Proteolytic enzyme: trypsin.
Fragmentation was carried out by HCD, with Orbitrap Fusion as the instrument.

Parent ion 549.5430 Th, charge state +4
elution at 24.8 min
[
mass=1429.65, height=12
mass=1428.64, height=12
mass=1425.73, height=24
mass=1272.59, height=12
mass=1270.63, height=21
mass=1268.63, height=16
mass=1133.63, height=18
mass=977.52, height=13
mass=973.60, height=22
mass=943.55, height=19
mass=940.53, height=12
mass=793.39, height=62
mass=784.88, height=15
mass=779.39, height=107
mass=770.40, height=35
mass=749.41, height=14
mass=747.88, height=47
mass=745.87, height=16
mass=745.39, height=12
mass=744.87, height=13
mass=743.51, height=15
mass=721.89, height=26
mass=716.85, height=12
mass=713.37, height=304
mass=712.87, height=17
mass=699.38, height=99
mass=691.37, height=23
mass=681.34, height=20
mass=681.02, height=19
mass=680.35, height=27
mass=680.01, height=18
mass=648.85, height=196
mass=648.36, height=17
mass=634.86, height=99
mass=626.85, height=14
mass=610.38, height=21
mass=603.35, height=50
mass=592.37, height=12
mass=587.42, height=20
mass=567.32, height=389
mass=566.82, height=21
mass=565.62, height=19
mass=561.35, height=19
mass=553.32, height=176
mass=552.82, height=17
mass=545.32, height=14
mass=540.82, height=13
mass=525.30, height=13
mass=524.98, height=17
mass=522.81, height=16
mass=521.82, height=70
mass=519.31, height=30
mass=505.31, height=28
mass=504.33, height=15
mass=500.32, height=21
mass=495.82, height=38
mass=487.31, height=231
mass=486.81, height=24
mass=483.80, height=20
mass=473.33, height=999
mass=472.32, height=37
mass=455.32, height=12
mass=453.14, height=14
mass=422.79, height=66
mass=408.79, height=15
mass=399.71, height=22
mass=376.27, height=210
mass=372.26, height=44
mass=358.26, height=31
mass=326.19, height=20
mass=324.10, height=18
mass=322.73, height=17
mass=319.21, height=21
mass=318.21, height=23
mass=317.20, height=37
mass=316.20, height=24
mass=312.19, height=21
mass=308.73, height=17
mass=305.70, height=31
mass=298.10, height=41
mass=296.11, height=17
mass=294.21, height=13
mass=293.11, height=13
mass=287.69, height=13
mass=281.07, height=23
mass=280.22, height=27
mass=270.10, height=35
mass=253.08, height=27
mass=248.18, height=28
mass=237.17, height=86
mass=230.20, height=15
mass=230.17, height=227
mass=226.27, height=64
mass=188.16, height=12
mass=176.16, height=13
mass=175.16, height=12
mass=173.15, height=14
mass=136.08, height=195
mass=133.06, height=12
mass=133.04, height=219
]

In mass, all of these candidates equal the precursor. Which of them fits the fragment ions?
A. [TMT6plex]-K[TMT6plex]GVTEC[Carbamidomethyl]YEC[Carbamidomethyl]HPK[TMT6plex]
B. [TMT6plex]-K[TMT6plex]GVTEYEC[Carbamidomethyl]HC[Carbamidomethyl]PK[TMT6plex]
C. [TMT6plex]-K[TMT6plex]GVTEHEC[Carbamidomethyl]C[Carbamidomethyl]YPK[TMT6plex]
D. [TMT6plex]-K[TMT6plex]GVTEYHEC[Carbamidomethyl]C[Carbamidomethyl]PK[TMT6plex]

Answer: A
Count the b and y ions that match: 19 for A, 13 for B, 11 for C and 12 for D.

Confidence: almost certain
Identified fragments: 376.27 = y1, 473.33 = y2, 237.17 = y2^2+, 610.38 = y3, 305.70 = y3^2+, 587.42 = b1, 294.21 = b1^2+, 322.73 = b2^2+, 743.51 = b3, 372.26 = b3^2+, 422.79 = b4^2+, 973.60 = b5, 487.31 = b5^2+, 1133.63 = b6, 567.32 = b6^2+, 648.85 = b7^2+, 1425.73 = b8, 713.37 = b8^2+, 793.39 = b9^2+, 358.26 = y1-H2O, 455.32 = y2-H2O, 592.37 = y3-H2O, 784.88 = b9-NH3^2+, 270.10 = int. C[Carbamidomethyl]H-CO, 293.11 = int. YE, 296.11 = int. C[Carbamidomethyl]Y-CO, 298.10 = int. C[Carbamidomethyl]H, 324.10 = int. C[Carbamidomethyl]Y, 453.14 = int. EC[Carbamidomethyl]Y, 133.04 = C(cam) immonium, 136.08 = Y immonium, 230.17 = whole tag